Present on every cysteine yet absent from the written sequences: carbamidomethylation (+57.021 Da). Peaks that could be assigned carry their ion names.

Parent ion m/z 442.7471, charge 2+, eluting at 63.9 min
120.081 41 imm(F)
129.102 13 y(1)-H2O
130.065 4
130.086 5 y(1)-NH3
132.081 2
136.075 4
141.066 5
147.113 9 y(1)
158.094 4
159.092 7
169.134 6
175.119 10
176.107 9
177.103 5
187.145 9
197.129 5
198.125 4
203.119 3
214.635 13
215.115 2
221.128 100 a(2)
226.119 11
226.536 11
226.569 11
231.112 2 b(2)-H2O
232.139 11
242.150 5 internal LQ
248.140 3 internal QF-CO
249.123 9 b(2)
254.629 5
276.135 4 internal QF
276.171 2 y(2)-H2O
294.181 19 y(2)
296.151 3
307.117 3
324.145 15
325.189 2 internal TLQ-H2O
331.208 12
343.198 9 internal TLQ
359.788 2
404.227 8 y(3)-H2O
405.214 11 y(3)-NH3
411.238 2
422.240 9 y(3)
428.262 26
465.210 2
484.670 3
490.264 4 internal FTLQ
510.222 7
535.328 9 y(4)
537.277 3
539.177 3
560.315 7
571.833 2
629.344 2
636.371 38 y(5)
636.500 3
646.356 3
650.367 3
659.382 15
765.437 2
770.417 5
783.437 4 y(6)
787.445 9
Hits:
1. TFTLQFK 0.99
Modified residues: none
Formula: C43H65N9O11
Calculated mass: 883.4804 Da
Matched intensity: 53%
Backbone bonds with an ion: 6 of 6
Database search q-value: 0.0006
Protein's organism: Fervidobacterium changbaicum
Observed mass: 883.480 Da
Specificity: one end was not made by the enzyme
Order taken from the database: none

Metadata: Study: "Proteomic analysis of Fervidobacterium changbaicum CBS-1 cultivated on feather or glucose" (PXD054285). The sample originates from Fervidobacterium changbaicum. Sample conditions: strain: CBS-1; genome: CP026721. Enzymatic digestion was performed using trypsin. The mass spectrometer used for acquisition was Orbitrap Exploris 480.